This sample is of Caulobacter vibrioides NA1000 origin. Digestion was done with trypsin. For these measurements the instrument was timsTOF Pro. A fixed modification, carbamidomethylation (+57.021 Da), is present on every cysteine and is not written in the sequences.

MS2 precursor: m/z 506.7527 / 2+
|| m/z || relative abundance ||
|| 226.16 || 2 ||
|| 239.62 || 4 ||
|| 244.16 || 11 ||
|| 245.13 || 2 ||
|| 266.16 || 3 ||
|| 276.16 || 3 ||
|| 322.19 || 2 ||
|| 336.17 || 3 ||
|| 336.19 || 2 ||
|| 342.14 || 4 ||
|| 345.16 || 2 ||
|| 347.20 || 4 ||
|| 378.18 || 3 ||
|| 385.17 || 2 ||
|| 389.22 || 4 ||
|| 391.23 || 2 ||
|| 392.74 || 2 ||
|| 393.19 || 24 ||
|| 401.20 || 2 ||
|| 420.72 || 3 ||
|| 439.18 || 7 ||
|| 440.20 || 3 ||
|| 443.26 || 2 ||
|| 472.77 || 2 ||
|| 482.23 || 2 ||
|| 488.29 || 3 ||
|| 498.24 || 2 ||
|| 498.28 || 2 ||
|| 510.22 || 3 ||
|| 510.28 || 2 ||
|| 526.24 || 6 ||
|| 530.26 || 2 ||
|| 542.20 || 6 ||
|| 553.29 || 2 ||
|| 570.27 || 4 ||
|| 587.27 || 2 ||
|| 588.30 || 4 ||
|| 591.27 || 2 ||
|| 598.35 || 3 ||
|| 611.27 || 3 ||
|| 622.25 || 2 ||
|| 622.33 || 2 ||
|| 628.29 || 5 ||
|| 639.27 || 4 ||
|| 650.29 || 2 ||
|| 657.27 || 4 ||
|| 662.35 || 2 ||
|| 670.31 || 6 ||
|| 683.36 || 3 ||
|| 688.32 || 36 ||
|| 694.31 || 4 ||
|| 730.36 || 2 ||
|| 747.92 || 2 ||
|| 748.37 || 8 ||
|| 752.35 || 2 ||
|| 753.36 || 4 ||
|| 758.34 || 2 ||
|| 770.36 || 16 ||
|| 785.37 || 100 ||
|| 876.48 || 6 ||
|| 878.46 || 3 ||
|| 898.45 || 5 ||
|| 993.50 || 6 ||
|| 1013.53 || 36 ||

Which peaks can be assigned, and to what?
y2 +EK 276.16
y3 +A 347.20
y5 +ED 591.27
y6 +P 688.32
y7 +P 785.37
y7 2+ 393.19
y8 +L 898.45
y6-H2O 670.31
p-NH3 2+ 498.24
int. PPED 439.18
int. PPEDA 510.22
int. PPEDAE 639.27

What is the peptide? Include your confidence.
GGLPPEDAEK
P(correct): 99%
Another precursor seems to contribute: HKEMPFPK/2 at m/z 507.27, with y2 244.16, y4 488.29, b4 526.24, y6 748.37, b6 770.36